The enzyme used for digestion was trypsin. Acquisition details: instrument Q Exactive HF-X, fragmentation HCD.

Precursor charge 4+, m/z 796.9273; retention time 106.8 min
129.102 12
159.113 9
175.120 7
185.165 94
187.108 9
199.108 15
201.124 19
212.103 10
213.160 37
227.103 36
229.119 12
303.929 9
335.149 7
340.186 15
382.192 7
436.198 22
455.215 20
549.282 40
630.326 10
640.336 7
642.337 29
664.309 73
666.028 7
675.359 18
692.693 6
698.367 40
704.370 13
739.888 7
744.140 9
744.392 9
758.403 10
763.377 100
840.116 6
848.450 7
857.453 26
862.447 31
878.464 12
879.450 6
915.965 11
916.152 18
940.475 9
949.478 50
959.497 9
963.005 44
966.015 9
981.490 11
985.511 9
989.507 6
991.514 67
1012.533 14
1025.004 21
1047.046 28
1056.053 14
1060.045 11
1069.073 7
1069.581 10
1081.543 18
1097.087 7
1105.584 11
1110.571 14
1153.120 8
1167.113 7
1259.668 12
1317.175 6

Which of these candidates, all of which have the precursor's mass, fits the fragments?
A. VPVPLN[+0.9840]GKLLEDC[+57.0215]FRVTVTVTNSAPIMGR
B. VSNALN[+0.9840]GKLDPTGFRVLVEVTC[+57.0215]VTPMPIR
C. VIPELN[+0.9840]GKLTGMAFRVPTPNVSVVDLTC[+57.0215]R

(C)
Matches (b and y ions) = 1 for A, 3 for B and 22 for C.

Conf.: 0.95
Peak labels: 175.120 is y1+; 335.149 is y2+; 436.198 is y3+; 549.282 is y4+; 664.309 is y5+; 763.377 is y6+; 382.192 is y6++; 862.447 is y7+; 949.478 is y8+; 630.326 is y11++; 966.015 is y17++; 1060.045 is y19++; 1110.571 is y20++; 1167.113 is y21++; 1259.668 is y23++; 840.116 is y23+++; 1317.175 is y24++; 878.464 is y24+++; 916.152 is y25+++; 991.514 is y27+++; 213.160 is b2+; 1069.073 is b20++; 848.450 is y15-NH3++; 1153.120 is b22-H2O++; 185.165 is a2+; 159.113 is internal VS-CO; 187.108 is internal VS; 199.108 is internal PT; 201.124 is internal LN[+0.9840]-CO; 212.103 is internal PN; 227.103 is internal PE; 229.119 is internal LN[+0.9840]; 340.186 is internal IPE; 455.215 is internal PELN[+0.9840]; 1069.581 is b20++ iso1